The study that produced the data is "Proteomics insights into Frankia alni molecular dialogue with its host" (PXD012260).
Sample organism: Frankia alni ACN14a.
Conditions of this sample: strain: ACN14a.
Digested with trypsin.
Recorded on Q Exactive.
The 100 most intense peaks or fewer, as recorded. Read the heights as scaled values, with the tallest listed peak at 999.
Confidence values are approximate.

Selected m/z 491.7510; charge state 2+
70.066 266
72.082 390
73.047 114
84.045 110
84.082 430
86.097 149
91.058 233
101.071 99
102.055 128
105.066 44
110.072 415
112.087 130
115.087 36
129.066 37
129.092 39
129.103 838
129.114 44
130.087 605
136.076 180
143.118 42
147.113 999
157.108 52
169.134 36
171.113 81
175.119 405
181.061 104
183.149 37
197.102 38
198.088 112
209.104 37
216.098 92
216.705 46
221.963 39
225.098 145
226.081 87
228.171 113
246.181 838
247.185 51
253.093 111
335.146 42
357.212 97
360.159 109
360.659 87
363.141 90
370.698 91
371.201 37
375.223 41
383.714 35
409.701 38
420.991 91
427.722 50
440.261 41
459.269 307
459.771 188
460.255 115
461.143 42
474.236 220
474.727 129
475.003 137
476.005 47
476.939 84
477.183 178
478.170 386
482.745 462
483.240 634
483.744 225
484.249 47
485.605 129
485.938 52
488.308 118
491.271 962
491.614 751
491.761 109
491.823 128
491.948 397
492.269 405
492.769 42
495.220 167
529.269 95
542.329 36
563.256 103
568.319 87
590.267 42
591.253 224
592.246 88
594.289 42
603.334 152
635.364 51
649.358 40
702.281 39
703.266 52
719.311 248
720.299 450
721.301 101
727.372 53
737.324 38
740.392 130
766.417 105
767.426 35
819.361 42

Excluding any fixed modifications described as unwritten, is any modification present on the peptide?
None to report.

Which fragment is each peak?
imm. V	72.082
imm. E-H2O	84.045
imm. K-NH3	84.082
imm. L/I	86.097
a1	101.071
imm. E	102.055
imm. H	110.072
y1-H2O	129.103
y1-NH3	130.087
y1	147.113
b2-H2O	225.098
b2-NH3	226.081
y2-H2O	228.171
y2	246.181
y2 13C	247.185
internal-HD	253.093
y3-H2O	357.212
b6-H2O 2+	360.159
b6-H2O 2+ 13C	360.659
b3-NH3	363.141
y6 2+	370.698
y6 2+ 13C	371.201
y3	375.223
y7 2+	427.722
b4-H2O	477.183
b4-NH3	478.170
precursor-H2O 2+	482.745
precursor-NH3 2+	483.240
precursor-NH3 2+ 13C	483.744
precursor-NH3 2+ 13C2	484.249
y4	488.308
internal-HDIE	495.220
b5-H2O	590.267
b5-NH3	591.253
y5	603.334
b6-H2O	719.311
b6-NH3	720.299
b6-NH3 13C	721.301
b6	737.324
y6	740.392
b7-NH3	819.361

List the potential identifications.
QNHDIEVK (prob. 99%)

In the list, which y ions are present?
y1, y2, y3, y4, y5, y6 and y7.

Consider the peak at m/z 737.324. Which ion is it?
The peak at m/z 737.324 comes from b6, that is, the first 6 residues (QNHDIE), charge 1+.